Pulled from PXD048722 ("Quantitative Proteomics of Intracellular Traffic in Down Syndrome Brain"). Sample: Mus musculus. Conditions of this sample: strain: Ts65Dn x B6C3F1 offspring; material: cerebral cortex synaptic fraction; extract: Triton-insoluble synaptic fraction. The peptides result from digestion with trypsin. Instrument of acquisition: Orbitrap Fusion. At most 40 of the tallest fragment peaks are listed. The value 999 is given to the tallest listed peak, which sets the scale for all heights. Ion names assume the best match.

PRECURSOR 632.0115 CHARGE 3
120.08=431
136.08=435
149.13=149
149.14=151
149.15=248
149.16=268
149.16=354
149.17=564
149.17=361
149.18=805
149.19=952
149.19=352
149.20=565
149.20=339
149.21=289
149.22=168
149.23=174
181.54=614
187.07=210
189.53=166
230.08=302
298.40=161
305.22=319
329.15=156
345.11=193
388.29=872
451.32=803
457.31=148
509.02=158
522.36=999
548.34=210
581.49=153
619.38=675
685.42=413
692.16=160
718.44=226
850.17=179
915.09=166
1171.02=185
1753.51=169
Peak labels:
ion	m/z
y1	451.32
y2	522.36
y3	685.42
b2	187.07
b3	619.38
b4	718.44
internal VND	329.15
internal NDD	345.11
F immonium	120.08
Y immonium	136.08
tag ion	305.22
Possible identities:
1. ADK[TMTpro]VNDDFYAK[TMTpro] [very high]
Formula: C73[13C]14H134N16[15N]4O26; Monoisotopic mass: 1893.0129 Da; Precursor mass error: -0.1 ppm; Backbone bonds with an ion: 6 of 10; Source protein: Protein shisa-9 (Shisa9, Q9CZN4); Protein's organism: Mus musculus; Neutral mass: 1893.013 Da